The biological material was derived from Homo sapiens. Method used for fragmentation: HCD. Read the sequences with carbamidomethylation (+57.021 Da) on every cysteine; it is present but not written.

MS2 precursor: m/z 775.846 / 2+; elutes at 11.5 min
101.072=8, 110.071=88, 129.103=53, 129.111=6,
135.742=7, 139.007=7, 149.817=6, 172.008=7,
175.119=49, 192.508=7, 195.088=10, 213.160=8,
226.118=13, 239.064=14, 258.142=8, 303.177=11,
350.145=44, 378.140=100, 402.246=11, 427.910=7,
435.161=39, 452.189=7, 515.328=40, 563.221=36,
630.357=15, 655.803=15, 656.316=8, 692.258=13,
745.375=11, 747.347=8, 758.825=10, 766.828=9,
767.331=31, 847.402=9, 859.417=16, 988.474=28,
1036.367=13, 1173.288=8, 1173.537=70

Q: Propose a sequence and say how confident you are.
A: (pyro)-QEHGQENDDLVQR
Reliability: near certain, 99%

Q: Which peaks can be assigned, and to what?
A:
101.072 imm. Q
110.071 imm. H
175.119 y1
195.088 HG internal
213.160 LV internal
303.177 y2
350.145 a3
378.140 b3
402.246 y3
435.161 b4
452.189 EHGQ internal
515.328 y4
563.221 b5
630.357 y5
655.803 y11 2+
692.258 b6
745.375 y6
766.828 p-H2O 2+
767.331 p-NH3 2+
859.417 y7
988.474 y8
1036.367 b9
1173.537 y10

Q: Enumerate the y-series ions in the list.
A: y1, y2, y3, y4, y5, y6, y7, y8, y10 and y11.

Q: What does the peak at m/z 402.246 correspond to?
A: The ion y3 gives the peak at m/z 402.246; it corresponds to the last 3 residues (VQR), charge 1+.

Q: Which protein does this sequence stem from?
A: Microtubule-associated protein RP/EB family member 2 (MAPRE2, Q15555), residues 280 to 292.